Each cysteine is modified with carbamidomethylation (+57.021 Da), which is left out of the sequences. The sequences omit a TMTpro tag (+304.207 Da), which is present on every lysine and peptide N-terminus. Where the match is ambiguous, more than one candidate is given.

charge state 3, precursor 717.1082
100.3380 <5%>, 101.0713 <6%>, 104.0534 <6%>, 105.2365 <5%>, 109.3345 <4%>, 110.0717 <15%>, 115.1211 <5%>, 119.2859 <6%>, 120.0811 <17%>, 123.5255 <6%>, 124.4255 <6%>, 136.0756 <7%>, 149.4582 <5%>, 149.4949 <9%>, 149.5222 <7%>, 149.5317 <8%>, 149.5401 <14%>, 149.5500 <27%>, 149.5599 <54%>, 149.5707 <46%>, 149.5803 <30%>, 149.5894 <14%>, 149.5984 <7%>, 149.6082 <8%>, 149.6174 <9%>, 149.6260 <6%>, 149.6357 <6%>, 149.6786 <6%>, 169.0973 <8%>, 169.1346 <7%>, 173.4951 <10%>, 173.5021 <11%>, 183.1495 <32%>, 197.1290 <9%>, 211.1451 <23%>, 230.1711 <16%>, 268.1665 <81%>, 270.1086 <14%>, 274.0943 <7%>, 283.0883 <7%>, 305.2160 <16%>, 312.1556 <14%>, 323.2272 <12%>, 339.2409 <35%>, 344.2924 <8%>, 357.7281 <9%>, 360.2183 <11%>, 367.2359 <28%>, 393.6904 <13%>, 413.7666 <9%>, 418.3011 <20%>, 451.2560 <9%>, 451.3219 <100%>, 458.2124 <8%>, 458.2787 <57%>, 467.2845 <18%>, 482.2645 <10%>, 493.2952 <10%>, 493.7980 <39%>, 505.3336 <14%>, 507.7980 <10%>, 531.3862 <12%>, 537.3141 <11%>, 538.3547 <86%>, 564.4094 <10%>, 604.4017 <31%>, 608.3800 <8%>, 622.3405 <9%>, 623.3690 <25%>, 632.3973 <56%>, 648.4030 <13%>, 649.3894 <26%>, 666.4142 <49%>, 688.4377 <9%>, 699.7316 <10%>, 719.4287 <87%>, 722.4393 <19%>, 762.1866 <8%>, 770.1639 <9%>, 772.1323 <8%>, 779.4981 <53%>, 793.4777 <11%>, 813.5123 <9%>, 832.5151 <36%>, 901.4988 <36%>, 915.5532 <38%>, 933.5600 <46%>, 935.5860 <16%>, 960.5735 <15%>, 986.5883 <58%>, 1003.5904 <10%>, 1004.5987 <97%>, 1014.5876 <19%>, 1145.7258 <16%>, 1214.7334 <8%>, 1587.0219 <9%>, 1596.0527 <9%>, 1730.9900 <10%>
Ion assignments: y1+ at 451.3219 | y2+ at 538.3547 | y3+ at 666.4142 | y4+ at 779.4981 | y6+ at 935.5860 | y8+ at 1145.7258 | b1+ at 418.3011 | b2+ at 505.3336 | b3+ at 604.4017 | b4+ at 719.4287 | b5+ at 832.5151 | b6+ at 933.5600 | b7+ at 1004.5987 | b9+ at 1214.7334 | y3-H2O+ at 648.4030 | y3-NH3+ at 649.3894 | b6-H2O+ at 915.5532 | b7-H2O+ at 986.5883 | PLG internal at 268.1665 | PLGV internal at 367.2359 | PLGVLQ internal at 608.3800 | Q immonium at 101.0713 | whole tag at 305.2160
Likeliest peptide: LSVDLTAPLGVLQSK 99%
Calculated mass: 2148.3015 Da; Matched intensity: 47%; Backbone bonds with an ion: 12 of 14; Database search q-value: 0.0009; Order not shown by the fragments: P8-L9, G10-V11

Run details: Biological source: Mus musculus. Peptides were produced with trypsin as the protease. MS instrument: Orbitrap Fusion | fragmentation: HCD.